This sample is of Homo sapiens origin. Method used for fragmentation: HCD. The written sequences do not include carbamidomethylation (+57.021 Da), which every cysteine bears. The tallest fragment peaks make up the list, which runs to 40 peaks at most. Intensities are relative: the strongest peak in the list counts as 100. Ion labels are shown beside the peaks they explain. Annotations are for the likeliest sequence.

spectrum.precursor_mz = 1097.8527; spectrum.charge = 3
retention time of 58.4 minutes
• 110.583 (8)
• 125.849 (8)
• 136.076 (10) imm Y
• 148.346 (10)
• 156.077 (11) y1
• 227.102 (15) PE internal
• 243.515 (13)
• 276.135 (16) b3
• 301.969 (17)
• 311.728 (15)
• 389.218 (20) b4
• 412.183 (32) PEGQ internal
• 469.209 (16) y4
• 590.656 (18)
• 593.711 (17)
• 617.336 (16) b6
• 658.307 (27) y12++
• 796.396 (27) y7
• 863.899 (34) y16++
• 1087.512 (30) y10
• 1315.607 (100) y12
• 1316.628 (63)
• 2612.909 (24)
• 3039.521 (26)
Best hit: AGFLLDPSVSQGAAYSPEGQPMGSFVLDGQQH via the M+1 peak (60%); alternatively AGFLLDPSVSQ[Deamidated]GAAYSPEGQPMGSFVLDGQQH (25%)
The extra dalton could be deamidation or an isotope peak.
Protein match: Homeobox protein Meis2 (MEIS2, O14770); Organism: Homo sapiens; Observed mass: 3290.536 Da (M+1 peak)